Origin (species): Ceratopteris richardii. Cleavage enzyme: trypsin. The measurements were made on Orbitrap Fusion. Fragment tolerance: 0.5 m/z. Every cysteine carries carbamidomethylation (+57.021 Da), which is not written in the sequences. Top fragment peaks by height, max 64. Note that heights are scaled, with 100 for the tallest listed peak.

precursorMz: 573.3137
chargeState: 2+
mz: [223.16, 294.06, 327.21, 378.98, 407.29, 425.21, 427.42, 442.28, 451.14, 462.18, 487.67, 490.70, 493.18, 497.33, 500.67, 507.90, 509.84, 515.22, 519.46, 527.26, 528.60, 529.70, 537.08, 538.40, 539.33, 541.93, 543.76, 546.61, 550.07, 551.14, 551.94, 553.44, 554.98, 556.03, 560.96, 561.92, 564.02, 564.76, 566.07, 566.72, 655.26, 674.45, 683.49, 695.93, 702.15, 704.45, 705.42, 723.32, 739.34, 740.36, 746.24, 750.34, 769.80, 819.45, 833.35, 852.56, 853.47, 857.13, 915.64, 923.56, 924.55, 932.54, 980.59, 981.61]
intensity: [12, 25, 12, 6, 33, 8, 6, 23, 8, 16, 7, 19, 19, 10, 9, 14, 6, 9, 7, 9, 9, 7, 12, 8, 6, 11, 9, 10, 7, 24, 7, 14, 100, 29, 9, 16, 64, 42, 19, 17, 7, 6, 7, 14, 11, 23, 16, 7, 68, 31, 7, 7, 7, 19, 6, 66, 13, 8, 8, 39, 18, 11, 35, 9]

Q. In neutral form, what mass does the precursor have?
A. Result 1144.613 Da; calc: (m/z − 1.00728) × 2.

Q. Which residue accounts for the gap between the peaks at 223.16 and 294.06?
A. The gap is 70.90, which matches alanine (A), residue mass 71.04.

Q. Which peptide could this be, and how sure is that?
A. NVIDPSIIAGF
Est. probability: 0.99

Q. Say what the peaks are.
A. y2 223.16 | y3 294.06 | b3 327.21 | y4 407.29 | b4-NH3 425.21 | b4 442.28 | b5 539.33 | p-H2O²⁺ 564.02 | y7 704.45 | b7 739.34 | b7 13C 740.36 | y8 819.45 | b8 852.56 | b8 13C 853.47 | b9 923.56 | b9 13C 924.55 | y9 932.54 | b10 980.59 | b10 13C 981.61